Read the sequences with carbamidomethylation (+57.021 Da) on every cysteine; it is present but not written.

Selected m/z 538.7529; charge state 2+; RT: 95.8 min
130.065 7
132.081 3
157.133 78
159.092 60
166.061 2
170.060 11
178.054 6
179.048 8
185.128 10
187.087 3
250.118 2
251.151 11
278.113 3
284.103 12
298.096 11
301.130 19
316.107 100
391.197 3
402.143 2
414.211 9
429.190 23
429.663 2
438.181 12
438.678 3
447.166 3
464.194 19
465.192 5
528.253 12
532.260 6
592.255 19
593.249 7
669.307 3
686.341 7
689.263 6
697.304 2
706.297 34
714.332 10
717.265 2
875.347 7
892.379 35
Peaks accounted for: y1 = 179.048, y2 = 316.107, y3 = 429.190, y4 = 592.255, y5 = 706.297, y6 = 892.379, b2 = 185.128, y2-H2O = 298.096, y6-NH3 = 875.347, y6-NH3++ = 438.181, a2 = 157.133, int(NY-CO) = 250.118, int(IH) = 251.151, int(NY) = 278.113, int(WN) = 301.130, int(NYI) = 391.197, int(IWN) = 414.211, int(WNY) = 464.194, int(NYIH) = 528.253, imm(W) = 159.092
Possible sequences:
1) AIWNYIHC: very strong, 99%
Modifications: only the fixed ones | Molecular formula: C50H69N13O12S | Precursor mass error: +0.3 ppm | Bonds covered: 6 of 7 | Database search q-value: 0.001 | Precursor neutral mass: 1075.491 Da | Termini: one end was not made by the enzyme

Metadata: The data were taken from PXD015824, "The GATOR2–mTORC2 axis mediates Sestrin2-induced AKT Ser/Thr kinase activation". The specimen is from Homo sapiens. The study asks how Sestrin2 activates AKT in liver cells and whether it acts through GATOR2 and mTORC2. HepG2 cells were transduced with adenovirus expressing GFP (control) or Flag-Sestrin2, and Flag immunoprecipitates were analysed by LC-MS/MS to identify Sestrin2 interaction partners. Experimental condition: strain: HepG2; material: cell lysate; extract: anti-Flag pull-down; time: 24 h after adenovirus. The proteins had been digested by trypsin. Acquisition: HCD on Orbitrap Fusion.